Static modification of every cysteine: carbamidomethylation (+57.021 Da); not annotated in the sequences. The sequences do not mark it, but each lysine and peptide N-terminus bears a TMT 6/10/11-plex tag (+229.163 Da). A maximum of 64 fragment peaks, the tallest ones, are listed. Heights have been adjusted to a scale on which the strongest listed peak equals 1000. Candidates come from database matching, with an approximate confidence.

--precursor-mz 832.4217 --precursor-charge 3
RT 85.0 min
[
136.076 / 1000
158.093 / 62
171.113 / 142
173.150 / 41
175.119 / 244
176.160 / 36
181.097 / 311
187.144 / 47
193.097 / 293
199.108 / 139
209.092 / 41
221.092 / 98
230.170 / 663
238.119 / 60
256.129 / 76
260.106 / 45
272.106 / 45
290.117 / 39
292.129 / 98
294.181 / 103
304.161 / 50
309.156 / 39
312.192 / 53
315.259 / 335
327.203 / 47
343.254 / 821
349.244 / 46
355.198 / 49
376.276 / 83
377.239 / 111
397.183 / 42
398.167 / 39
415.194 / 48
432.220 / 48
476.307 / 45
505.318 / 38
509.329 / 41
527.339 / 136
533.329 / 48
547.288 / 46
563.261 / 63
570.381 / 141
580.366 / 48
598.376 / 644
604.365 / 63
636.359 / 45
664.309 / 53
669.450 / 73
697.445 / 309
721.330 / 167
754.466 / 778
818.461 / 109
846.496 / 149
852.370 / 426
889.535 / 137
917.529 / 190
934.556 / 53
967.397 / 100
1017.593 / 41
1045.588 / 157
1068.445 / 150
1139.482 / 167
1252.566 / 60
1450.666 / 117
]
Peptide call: IPSAVGYQPTLATDMGTMQER (99%)
Modifications: only the fixed ones
Formula: C104[13C]4H176N27[15N]O35S2
Calculated monoisotopic mass: 2494.2399 Da
Mass error: +1.4 ppm
Explained intensity: 88%
Backbone bonds with an ion: 18 of 20
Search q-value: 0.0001
From protein: ATP synthase F(1) complex catalytic subunit beta, mitochondrial (Atp5f1b, P56480)
Taxon: Mus musculus
Order taken from the database: P2-S3, P9-T10
Peaks accounted for:
136.08 imm(Y)
343.25 b1
754.47 b6
230.17 intact tag
598.38 b4
852.37 y7
315.26 a1
181.10 internal PT-H2O
697.45 b5
193.10 internal GY-CO
175.12 y1
917.53 b7
1139.48 y10
721.33 y6
1045.59 b8
1068.45 y9
171.11 internal AV
570.38 a4
199.11 internal PT
889.54 a7
527.34 b3
1450.67 y13
294.18 internal PTL-H2O
967.40 y8
221.09 internal GY
292.13 internal YQ
256.13 internal PSA
669.45 a5
563.26 y4
158.09 y1-NH3
238.12 internal PSA-H2O
1252.57 y11
664.31 y5
312.19 internal PTL
304.16 y2
355.20 internal PSAV
432.22 y3
415.19 y3-NH3
580.37 b4-H2O
260.11 internal MQ
272.11 internal MGT-H2O
1017.59 a8
509.33 b3-H2O
290.12 internal MGT
Further peaks fit a co-eluting peptide: FVGAVDPIMEK/2 at m/z 832.48, with y1 376.28, b2 476.31, y2 505.32, b3 533.33, b4 604.37, y3 636.36, b6 818.46, y5 846.50

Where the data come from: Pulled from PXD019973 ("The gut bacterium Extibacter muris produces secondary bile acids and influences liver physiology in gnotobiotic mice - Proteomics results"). Sampled organism(s): Mus musculus. Protease: trypsin. Instrument for these spectra: Q Exactive HF.